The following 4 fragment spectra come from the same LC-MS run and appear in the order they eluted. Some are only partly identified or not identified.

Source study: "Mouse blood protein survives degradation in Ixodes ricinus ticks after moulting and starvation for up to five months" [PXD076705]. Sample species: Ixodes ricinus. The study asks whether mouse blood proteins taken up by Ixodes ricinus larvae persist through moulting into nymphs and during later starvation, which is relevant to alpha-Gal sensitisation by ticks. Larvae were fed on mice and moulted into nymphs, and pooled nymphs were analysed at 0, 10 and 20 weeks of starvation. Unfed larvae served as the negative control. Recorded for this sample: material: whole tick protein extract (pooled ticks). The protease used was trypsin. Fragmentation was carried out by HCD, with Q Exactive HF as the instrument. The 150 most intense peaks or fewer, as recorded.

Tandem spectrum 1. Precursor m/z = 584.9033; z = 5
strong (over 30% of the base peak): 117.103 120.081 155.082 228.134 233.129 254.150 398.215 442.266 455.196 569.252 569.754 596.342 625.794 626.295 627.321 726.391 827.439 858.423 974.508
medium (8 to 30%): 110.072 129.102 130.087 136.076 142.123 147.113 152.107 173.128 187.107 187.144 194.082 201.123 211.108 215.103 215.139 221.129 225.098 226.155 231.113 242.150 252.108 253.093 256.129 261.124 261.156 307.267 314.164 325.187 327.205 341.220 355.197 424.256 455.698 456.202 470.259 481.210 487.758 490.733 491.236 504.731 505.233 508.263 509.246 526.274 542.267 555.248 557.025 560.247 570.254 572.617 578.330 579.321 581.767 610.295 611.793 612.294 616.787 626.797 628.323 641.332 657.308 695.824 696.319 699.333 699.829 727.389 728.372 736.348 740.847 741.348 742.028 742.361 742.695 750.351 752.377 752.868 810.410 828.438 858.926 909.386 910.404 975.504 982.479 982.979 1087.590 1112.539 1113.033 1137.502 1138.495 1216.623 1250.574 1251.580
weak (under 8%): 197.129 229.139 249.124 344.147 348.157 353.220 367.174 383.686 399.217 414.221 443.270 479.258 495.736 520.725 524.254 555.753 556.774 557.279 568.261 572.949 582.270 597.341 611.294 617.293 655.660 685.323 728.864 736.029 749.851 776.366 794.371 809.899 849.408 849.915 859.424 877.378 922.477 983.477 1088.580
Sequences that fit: {"VQLTPGVPYSHTAHDVELFTVTQHNK isolated at M+2": "confident"}
Peak identities: 110.07 (immonium H) | 120.08 (immonium F) | 129.10 (y1-18) | 130.09 (y1-17) | 136.08 (immonium Y) | 147.11 (y1) | 211.11 (b2-17) | 228.13 (b2) | 229.14 (b2+i) | 254.15 (internal-PGV) | 256.13 (internal-TPG) | 261.16 (y2) | 314.16 (y5^2) | 341.22 (b3) | 344.15 (internal-DVE) | 348.16 (internal-PYS) | 355.20 (internal-TPGV) | 367.17 (internal-TQH) | 398.22 (y3) | 399.22 (y3+i) | 414.22 (y7^2) | 424.26 (b4-18) | 442.27 (b4) | 443.27 (b4+i) | 487.76 (y8^2) | 508.26 (y4-18) | 509.25 (y4-17) | 526.27 (y4) | 578.33 (b6-18) | 596.34 (b6) | 597.34 (b6+i) | 610.30 (y5-17) | 611.29 (y5-17+i) | 612.29 (y5-17+2i) | 627.32 (y5) | 628.32 (y5+i) | 726.39 (y6) | 727.39 (y6+i) | 742.03 (y19^3) | 742.36 (y19^3+i) | 742.70 (y19^3+2i) | 810.41 (y7-17) | 827.44 (y7) | 828.44 (y7+i) | 974.51 (y8) | 975.50 (y8+i) | 982.48 (y17^2) | 982.98 (y17^2+i) | 983.48 (y17^2+2i) | 1087.59 (y9) | 1112.54 (y19^2) | 1113.03 (y19^2+i) | 1216.62 (y10)

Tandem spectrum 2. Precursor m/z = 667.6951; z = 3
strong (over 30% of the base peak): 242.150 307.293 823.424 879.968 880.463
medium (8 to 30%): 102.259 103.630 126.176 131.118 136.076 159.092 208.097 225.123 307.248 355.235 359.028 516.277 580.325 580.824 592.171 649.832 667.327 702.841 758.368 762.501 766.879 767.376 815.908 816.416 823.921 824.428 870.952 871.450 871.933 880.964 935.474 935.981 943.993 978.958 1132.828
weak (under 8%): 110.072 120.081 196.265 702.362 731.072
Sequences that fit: {"IQLLEEDLERSEERLK isolated at M+1": "probable"}
Peak identities: 225.12 (b2-17) | 242.15 (b2) | 355.24 (b3) | 580.33 (y9^2) | 580.82 (y9^2+i) | 702.36 (y11^2) | 758.37 (y12-17^2) | 766.88 (y12^2) | 767.38 (y12^2+i) | 823.42 (y13^2) | 823.92 (y13^2+i) | 824.43 (y13^2+2i) | 870.95 (b14^2) | 871.45 (y14-17^2) | 879.97 (y14^2) | 880.46 (y14^2+i) | 880.96 (y14^2+2i) | 935.47 (y15-17^2) | 935.98 (y15-17^2+i) | 943.99 (y15^2)

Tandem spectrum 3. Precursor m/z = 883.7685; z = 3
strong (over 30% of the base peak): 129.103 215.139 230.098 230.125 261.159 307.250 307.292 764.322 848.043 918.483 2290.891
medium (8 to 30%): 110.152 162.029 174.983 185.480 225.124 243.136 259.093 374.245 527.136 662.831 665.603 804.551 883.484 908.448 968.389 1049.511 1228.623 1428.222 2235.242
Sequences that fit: {"EIEELSERLEESGGATSSQIELNK isolated at M+1": "possible"}
Peak identities: 129.10 (y1-18) | 215.14 (a2) | 225.12 (b2-18) | 243.14 (b2) | 261.16 (y2) | 374.25 (y3) | 918.48 (y8) | 1228.62 (b10)

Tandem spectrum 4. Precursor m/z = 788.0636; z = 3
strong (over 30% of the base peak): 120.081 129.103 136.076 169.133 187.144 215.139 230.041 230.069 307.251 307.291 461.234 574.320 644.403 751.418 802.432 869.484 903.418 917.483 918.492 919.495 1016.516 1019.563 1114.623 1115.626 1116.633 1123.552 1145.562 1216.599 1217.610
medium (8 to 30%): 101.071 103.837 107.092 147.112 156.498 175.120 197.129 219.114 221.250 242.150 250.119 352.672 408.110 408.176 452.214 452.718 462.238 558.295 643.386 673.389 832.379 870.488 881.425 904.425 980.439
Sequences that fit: {"KLEGEM[Oxidation]QALQADLDEVLNEAK isolated at M+2": "confident"}
Peak identities: 101.07 (immonium Q) | 129.10 (y1-18) | 147.11 (y1) | 352.67 (b6^2) | 408.18 (b7-17^2) | 452.21 (b8^2) | 452.72 (b8^2+i) | 461.23 (y4) | 462.24 (y4+i) | 574.32 (y5) | 673.39 (y6) | 802.43 (y7) | 832.38 (b7) | 903.42 (b8) | 904.43 (b8+i) | 1016.52 (b9) | 1145.56 (y10) | 1216.60 (y11) | 1217.61 (y11+i)